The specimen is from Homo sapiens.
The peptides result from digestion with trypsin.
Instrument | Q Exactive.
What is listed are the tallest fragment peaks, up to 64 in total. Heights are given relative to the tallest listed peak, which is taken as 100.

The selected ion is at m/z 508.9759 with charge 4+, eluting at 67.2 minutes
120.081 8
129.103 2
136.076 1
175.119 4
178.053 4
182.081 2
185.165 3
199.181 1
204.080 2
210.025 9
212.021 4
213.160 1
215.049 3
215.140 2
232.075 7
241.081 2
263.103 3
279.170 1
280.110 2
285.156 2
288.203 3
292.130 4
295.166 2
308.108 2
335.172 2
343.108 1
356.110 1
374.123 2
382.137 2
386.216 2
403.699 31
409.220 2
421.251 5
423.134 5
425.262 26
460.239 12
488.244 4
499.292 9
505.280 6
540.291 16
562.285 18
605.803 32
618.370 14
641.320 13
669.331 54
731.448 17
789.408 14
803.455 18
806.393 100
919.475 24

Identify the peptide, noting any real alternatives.
AC[+57.0215]FDEEASGFIHEDHLR [confident]

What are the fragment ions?
120.081 [Imm-F], 175.119 [y(1)], 204.080 [a(2)], 232.075 [b(2)], 263.103 [int(FD)], 280.110 [int(C[+57.0215]F-CO)], 288.203 [y(2)], 292.130 [int(SGF)], 308.108 [int(C[+57.0215]F)], 335.172 [y(5)^2+], 382.137 [int(HED)], 403.699 [y(6)^2+], 423.134 [int(C[+57.0215]FD)], 425.262 [y(3)], 460.239 [y(7)^2+], 540.291 [y(4)], 562.285 [y(9)^2+], 605.803 [y(10)^2+], 641.320 [y(11)^2+], 669.331 [y(5)], 806.393 [y(6)], 919.475 [y(7)]

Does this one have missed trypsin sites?
No missed cleavages.

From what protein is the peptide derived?
Myosin regulatory light polypeptide 9 (MYL9, P24844), residues 108 to 124.